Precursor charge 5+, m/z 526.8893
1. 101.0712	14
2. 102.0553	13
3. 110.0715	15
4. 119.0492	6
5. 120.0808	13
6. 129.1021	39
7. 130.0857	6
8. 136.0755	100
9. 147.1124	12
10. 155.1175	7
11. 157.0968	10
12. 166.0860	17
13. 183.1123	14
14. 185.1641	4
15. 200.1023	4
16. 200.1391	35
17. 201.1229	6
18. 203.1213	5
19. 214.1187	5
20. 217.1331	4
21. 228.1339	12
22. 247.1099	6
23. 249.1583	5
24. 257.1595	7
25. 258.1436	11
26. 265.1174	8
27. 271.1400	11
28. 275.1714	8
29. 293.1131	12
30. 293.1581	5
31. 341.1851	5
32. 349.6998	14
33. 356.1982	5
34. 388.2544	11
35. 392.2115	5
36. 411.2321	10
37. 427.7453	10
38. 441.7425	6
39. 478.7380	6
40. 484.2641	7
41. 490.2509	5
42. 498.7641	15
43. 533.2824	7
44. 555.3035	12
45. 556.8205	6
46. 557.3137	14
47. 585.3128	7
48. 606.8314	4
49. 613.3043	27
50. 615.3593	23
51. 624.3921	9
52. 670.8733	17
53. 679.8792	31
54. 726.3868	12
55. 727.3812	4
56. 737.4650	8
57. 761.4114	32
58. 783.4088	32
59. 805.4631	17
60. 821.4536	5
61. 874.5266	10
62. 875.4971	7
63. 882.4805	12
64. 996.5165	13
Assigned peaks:
- y1 +K, 147.1124
- y2 +Q, 275.1714
- y3 +L, 388.2544
- y6 +LVH, 737.4650
- y7 +H, 874.5266
- y10²⁺ +VQQ, 615.3593
- y11²⁺ +E, 679.8792
- y12²⁺ +Y, 761.4114
- b2 +AQ, 200.1023
- b4 +RQ, 484.2641
- b5 +E, 613.3043
- b6 +L, 726.3868
- b7 +G, 783.4088
- b7²⁺, 392.2115
- b8 +V, 882.4805
- b8²⁺, 441.7425
- b9 +N, 996.5165
- b9²⁺, 498.7641
- b10²⁺ +L, 555.3035
- y1-H2O, 129.1021
- y1-NH3, 130.0857
- y2-H2O, 257.1595
- y2-NH3, 258.1436
- y9-NH3²⁺, 557.3137
- y11-H2O²⁺, 670.8733
- b9-NH3²⁺, 490.2509
- a5, 585.3128
- internal GV, 157.0968
- internal NL-CO, 200.1391
- internal VN, 214.1187
- internal NL, 228.1339
- internal YE-CO, 265.1174
- internal GVN, 271.1400
- internal YE, 293.1131
- imm. Q, 101.0712
- imm. E, 102.0553
- imm. H, 110.0715
- imm. Y, 136.0755
Possible identities:
1) AQRQELGVNLYEVQQHLVHLQK | 0.99
Mods: none | Calculated mass: 2629.4089 Da | Error: +0.5 ppm | Intensity explained: 75% | Cleavages seen: 15 of 21 | Observed mass: 2629.410 Da

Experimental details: The sample material stems from Homo sapiens. Experimental condition: material: ejaculated spermatozoa. The peptides come from proteins digested with trypsin. How were the ions fragmented? By HCD.